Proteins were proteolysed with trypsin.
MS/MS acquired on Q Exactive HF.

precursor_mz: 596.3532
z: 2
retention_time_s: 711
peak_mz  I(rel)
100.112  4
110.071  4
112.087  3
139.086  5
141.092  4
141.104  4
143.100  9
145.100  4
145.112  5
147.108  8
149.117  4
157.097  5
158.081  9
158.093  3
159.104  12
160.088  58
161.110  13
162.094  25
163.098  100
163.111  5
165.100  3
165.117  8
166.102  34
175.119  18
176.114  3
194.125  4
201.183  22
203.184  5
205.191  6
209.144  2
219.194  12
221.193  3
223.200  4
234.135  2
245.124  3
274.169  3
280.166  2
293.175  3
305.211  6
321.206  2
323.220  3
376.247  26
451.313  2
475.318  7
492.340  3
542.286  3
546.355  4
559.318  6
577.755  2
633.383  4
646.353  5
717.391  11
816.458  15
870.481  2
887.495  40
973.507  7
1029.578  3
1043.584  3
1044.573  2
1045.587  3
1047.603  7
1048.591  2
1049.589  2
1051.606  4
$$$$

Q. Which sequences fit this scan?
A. (itraq8)-AVASPTVSR
Estimated probability: 99%

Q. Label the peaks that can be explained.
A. imm(R-NH3) = 112.087; y1-NH3 = 158.093; y1 = 175.119; y2-NH3 = 245.124; y5++ = 280.166; cleaved tag = 305.211; b1 = 376.247; b2 = 475.318; y5-NH3 = 542.286; b3 = 546.355; y5 = 559.318; b4 = 633.383; y6 = 646.353; y7 = 717.391; y8 = 816.458

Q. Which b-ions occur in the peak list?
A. b1, b2, b3 and b4.